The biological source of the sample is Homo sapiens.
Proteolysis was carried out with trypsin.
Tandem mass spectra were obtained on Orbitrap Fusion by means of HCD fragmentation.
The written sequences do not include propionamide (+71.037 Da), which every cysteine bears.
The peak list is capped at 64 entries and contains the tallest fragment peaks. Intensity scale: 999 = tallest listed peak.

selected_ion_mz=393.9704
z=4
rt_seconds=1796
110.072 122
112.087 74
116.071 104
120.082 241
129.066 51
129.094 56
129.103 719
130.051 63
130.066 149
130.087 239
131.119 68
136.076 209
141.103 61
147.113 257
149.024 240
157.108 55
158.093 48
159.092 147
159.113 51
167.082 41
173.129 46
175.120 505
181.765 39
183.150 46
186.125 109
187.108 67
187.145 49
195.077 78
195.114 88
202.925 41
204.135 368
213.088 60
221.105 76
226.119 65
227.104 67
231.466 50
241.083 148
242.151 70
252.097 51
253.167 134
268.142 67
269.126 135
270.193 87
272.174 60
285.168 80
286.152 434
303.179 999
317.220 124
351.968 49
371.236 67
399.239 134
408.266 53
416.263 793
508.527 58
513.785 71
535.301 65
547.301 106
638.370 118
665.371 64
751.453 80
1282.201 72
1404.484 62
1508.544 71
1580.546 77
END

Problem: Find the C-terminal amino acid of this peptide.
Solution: Arginine, written R.

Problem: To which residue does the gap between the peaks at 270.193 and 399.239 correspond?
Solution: The gap equals 129.046 and corresponds to glutamate (E), which has a residue mass of 129.043.

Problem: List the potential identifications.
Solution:
* LREKLQEEMLQR, probability 99%

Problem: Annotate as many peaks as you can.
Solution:
Imm-R-NH3 112.087
y1-H2O 157.108
y1-NH3 158.093
y1 175.120
b2-NH3 253.167
b2 270.193
y2-H2O 285.168
y2-NH3 286.152
y2 303.179
b3 399.239
y3 416.263
b8++ 513.785
y4 547.301
b6-NH3 751.453